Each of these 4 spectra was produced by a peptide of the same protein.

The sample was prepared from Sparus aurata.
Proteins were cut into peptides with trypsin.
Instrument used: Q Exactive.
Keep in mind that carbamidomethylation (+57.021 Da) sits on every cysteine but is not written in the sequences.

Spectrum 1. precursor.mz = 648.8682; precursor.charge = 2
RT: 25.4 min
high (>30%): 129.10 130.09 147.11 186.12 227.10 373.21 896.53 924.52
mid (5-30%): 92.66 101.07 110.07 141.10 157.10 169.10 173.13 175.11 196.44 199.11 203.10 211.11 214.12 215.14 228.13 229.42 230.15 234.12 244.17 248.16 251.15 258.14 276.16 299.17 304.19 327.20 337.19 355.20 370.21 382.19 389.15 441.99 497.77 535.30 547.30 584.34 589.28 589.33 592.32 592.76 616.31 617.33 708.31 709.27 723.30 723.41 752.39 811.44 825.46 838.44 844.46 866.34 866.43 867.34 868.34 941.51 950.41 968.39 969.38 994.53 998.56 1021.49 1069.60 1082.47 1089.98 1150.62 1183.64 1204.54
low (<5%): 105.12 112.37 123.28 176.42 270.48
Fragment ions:
mz,ion
147.11,y1
276.16,y2
373.21,y3
998.56,y9
1069.60,y10
535.30,y10^2
1183.64,y11
592.32,y11^2
228.13,b2
299.17,b3
370.21,b4
825.46,b8
924.52,b9
1150.62,b11
129.10,y1-H2O
130.09,y1-NH3
258.14,y2-H2O
355.20,y3-H2O
211.11,b2-NH3
896.53,a9
Interpretation: INAAIREGVPEK
Estimated confidence: 0.99

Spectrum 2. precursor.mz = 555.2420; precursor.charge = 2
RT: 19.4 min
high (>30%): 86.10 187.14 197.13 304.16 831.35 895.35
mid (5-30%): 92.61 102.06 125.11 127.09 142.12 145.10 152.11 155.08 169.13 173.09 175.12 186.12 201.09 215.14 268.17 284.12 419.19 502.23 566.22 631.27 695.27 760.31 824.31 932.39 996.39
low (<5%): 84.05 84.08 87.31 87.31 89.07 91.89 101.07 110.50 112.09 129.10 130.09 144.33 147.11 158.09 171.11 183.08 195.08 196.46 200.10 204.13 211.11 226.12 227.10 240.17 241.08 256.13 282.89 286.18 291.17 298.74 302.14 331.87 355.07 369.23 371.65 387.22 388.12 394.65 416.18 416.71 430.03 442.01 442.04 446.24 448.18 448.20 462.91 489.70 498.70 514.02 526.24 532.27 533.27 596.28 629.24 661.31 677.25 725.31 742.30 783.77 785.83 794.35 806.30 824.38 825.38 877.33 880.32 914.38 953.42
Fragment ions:
mz,ion
175.12,y1
304.16,y2
419.19,y3
566.22,y4
695.27,y5
824.31,y6
895.35,y7
448.18,y7^2
996.39,y8
498.70,y8^2
215.14,b2
286.18,b3
158.09,y1-NH3
502.23,y4-CH4SO
631.27,y5-CH4SO
677.25,y5-H2O
760.31,y6-CH4SO
806.30,y6-H2O
831.35,y7-CH4SO
877.33,y7-H2O
416.18,y7-CH4SO^2
932.39,y8-CH4SO
489.70,y8-H2O^2
197.13,b2-H2O
268.17,b3-H2O
187.14,a2
145.10,internal TA-CO
173.09,internal TA
183.08,internal AE-H2O
201.09,internal AE
302.14,internal TAE
84.05,imm(E-H2O)
86.10,imm(L/I)
102.06,imm(E)
112.09,imm(R-NH3)
Interpretation: LTAEEM(ox)DER
Estimated confidence: 0.99
Likely also present: GPEVEM(ox)SASGK, charge 2, m/z 554.25; its peaks: y1 147.11, b2 155.08, y2 204.13, b3 284.12, y3 291.17, y7 725.31, y8 824.38, y9 953.42

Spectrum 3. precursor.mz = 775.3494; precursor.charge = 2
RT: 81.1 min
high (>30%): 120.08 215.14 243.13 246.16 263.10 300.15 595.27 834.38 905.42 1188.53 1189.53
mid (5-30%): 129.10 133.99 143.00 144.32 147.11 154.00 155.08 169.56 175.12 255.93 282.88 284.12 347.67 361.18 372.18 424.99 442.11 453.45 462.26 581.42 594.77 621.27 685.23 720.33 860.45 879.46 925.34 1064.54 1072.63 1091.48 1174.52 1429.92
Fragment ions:
mz,ion
175.12,y1
246.16,y2
361.18,y3
621.27,y5
720.33,y6
834.38,y7
905.42,y8
1091.48,y10
1188.53,y11
594.77,y11^2
263.10,b2
1189.53,b11
155.08,internal PG
284.12,internal PGE
120.08,imm(F)
Interpretation: FDVPGEANVEMDAR
Estimated confidence: 0.99

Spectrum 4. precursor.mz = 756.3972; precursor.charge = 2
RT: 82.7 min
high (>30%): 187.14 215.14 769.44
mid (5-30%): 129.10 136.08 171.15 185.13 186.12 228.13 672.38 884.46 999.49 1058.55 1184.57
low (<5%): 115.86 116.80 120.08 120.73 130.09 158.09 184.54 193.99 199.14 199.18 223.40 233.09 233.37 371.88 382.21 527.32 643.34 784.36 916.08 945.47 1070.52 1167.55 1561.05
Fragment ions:
mz,ion
672.38,y6
769.44,y7
884.46,y8
999.49,y9
1070.52,y10
1184.57,y11
215.14,b2
158.09,y1-NH3
1167.55,y11-NH3
187.14,a2
171.15,internal VV-CO
199.14,internal VV
228.13,internal IN
Interpretation: TLINADDPPMAVVR
Estimated confidence: 0.99

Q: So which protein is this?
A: IQ motif containing GTPase activating protein 1 (IQGAP1, A0A671W2W0).